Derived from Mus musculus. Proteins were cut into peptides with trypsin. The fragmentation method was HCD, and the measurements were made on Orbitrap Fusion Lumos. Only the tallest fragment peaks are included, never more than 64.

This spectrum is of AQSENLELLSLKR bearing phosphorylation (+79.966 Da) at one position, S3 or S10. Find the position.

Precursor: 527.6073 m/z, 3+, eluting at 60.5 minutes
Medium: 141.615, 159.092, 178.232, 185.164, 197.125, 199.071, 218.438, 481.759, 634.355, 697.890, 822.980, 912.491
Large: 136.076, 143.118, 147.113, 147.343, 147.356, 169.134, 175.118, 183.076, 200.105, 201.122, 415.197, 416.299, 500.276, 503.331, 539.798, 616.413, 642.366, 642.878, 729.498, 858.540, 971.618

The site is S3, that is, AQS(+79.97)ENLELLSLKR. S3 accounts for y4 at 503.331, y5 at 616.413 and y6 at 729.498, which S10 cannot do.

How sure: very strong, 99%
Annotation: 503.33 y4, 616.41 y5, 729.50 y6, 858.54 y7, 642.37 y11-H3PO4²⁺, 175.12 y1, 183.08 b2-NH3, 200.11 b2, 201.12 internal LS, 416.30 y3, 971.62 y8